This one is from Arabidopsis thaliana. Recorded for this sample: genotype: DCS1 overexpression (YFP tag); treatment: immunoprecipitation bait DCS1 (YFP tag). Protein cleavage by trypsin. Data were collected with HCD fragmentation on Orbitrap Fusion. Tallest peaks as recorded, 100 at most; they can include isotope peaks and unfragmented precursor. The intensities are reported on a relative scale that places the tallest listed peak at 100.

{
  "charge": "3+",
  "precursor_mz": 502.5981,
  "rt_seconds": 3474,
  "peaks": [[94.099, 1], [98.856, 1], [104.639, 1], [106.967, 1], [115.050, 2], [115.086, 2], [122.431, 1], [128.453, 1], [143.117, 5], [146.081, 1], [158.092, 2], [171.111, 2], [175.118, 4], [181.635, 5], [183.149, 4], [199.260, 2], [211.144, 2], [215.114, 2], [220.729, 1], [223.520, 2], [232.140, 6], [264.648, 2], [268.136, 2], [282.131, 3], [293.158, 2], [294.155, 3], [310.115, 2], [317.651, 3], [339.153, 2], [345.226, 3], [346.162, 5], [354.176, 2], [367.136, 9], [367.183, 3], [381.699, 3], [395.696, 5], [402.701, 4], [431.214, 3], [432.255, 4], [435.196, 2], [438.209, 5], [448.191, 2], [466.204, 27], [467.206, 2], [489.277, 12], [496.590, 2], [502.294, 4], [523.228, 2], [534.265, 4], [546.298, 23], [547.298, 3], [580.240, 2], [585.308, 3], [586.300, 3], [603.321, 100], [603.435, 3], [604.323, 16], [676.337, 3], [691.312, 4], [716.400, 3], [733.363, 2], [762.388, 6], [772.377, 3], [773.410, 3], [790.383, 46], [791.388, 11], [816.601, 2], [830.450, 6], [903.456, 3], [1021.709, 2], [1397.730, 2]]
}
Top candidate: GDHGVPLGGIGGGSIGR (0.99)
Modified residues: none
Precursor mass error: -1.4 ppm
Matched intensity: 82%
Cleavages seen: 14 of 16
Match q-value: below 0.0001
Order not fixed by the main ion series: G1-H3
Matched peaks: y7+ = 603.321, b9+ = 790.383, b5+ = 466.204, y6+ = 546.298, y7+ 13C = 604.323, y5+ = 489.277, b9+ 13C = 791.388, b4+ = 367.136, a9+ = 762.388, y10+ = 830.450, y2+ = 232.140, int(LG-CO) = 143.117, a5+ = 438.209, b9++ = 395.696, y1+ = 175.118, y4+ = 432.255, int(PL-CO) = 183.149, y7-NH3+ = 586.300, y6+ 13C = 547.298, b10+ = 903.456, y7-H2O+ = 585.308, y3+ = 345.226, b7+ = 676.337, b6++ = 282.131, b8++ = 367.183, b9-H2O+ = 772.377, int(HGV) = 294.155, y8+ = 716.400, y6-H2O++ = 264.648, b8+ = 733.363, b5-H2O+ = 448.191, y1-NH3+ = 158.092, y7-H2O++ = 293.158, y2-NH3+ = 215.114, int(GG) = 115.050, b3+ = 310.115, int(PL) = 211.144, b5+ 13C = 467.206, precursor-H2O+++ = 496.590, int(LG) = 171.111